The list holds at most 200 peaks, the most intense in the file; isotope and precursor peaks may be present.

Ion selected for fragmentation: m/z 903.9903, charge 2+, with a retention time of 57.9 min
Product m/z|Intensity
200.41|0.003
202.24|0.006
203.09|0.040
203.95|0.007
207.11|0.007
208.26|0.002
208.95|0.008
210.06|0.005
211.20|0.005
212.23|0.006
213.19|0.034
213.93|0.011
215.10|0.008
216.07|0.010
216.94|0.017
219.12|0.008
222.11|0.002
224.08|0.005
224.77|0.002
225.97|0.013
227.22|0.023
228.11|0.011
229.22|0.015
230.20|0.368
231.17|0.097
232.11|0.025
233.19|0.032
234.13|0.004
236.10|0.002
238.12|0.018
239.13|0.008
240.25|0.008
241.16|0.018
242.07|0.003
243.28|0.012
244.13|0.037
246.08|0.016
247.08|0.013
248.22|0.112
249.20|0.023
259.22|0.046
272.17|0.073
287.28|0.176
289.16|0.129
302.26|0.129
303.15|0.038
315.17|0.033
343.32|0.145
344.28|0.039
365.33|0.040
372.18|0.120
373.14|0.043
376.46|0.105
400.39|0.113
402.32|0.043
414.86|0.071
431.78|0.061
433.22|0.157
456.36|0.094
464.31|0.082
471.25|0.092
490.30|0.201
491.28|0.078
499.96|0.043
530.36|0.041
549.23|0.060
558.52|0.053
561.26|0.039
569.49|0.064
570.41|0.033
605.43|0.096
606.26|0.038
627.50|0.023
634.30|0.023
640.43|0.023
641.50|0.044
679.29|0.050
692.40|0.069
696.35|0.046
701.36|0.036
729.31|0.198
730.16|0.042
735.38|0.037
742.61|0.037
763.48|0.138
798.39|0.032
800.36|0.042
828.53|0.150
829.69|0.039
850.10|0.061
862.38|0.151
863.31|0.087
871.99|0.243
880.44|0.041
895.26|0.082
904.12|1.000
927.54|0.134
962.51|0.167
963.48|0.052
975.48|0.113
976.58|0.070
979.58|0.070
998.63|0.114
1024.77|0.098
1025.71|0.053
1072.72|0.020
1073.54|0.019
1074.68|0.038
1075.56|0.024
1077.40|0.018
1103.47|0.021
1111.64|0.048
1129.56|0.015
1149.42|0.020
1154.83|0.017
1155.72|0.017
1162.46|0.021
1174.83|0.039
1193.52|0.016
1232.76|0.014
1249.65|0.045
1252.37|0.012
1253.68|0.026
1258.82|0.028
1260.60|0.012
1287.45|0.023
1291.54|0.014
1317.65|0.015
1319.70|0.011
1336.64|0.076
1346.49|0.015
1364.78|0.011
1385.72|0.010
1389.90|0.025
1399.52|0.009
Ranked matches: {"[TMT6plex]-GLASGNVVALFMENR": "firm, 99%"}
Modifications: a TMT 6/10/11-plex tag on the N-terminus
Molecular formula: C76[13C]4H132N21[15N]O23S
Calculated monoisotopic mass: 1805.9661 Da
Share of listed intensity explained: 33%
Bond coverage: 12 of 14
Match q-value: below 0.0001
Source protein: Long-chain fatty acid transport protein 4 (Slc27a4, Q91VE0)
Organism: Mus musculus
Order not fixed by the main ion series: G5-N6, N14-R15
Peak labels: y8(2+) = 490.30, b6 = 729.31, b1 = 287.28, y8-17 = 962.51, b7 = 828.53, b8 = 927.54, y2 = 289.16, a2 = 372.18, b9 = 998.63, b2 = 400.39, b3 = 471.25, p-18(2+) = 895.26, y12 = 1336.64, y2-17 = 272.17, y8 = 979.58, y4 = 549.23, b4 = 558.52, y8-17 isotope = 963.48, y5-17 = 679.29, b10 = 1111.64, a1 = 259.22, y5 = 696.35, y11 = 1249.65, b6 isotope = 730.16, a4 = 530.36, y7 = 880.44, b7 isotope = 829.69, a6 = 701.36, b11 = 1258.82, b12 = 1389.90, y12-17 = 1319.70

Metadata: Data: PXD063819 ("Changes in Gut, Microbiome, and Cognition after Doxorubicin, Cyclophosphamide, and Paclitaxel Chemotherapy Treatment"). The biological source of the sample is Mus musculus. Mice were treated with chemotherapy (doxorubicin, cyclophosphamide and paclitaxel) to relate intestinal inflammation, gut microbiome changes and cognitive changes. Proteins were quantified in one TMT multiplex combining treated and control samples, split into basic-pH super-fractions. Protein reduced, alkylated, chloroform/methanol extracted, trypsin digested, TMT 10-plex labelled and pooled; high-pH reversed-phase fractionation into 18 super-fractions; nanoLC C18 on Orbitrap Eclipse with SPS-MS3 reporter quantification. Digestion protease: trypsin. Analysis was carried out on Orbitrap Eclipse. The fragment scans are low resolution (about ±0.5 m/z).